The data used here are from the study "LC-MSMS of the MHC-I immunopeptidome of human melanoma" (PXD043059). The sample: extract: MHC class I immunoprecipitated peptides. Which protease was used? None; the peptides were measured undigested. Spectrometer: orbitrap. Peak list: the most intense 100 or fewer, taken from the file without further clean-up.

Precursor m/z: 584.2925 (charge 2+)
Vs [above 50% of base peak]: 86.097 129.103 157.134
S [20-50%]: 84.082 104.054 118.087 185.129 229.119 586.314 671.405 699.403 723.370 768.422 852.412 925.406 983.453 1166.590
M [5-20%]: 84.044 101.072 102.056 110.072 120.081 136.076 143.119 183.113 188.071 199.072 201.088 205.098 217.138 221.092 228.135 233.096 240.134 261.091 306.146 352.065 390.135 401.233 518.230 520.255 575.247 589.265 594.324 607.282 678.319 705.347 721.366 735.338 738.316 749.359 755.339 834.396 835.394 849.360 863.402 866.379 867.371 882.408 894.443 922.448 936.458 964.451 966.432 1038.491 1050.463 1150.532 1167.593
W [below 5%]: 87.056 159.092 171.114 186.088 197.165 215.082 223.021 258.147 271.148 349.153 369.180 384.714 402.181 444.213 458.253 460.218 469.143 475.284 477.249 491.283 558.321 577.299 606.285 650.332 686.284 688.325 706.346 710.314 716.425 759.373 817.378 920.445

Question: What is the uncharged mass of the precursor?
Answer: Result 1166.570 Da; calc: (m/z − 1.00728) × 2.

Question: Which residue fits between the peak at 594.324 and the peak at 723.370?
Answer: Difference 129.046, in line with glutamate (E) (residue mass 129.043).

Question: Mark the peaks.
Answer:
  118.087 y1
  594.324 y5
  723.370 y6
  852.412 y7
  983.453 y8
  185.129 b2
  759.373 b7
  228.135 y2-18
  229.119 y2-17
  577.299 y5-17
  834.396 y7-18
  966.432 y8-17
  157.134 a2
  349.153 int GYQ
  390.135 int MEE
  444.213 int EEKG
  477.249 int KGYQ
  518.230 int MEEK
  84.044 Imm-E-18
  84.082 Imm-K-17
  86.097 Imm-L/I
  101.072 Imm-Q
  102.056 Imm-E
  104.054 Imm-M
  136.076 Imm-Y

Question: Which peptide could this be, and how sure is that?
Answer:
1. ALMEEKGYQV (confident)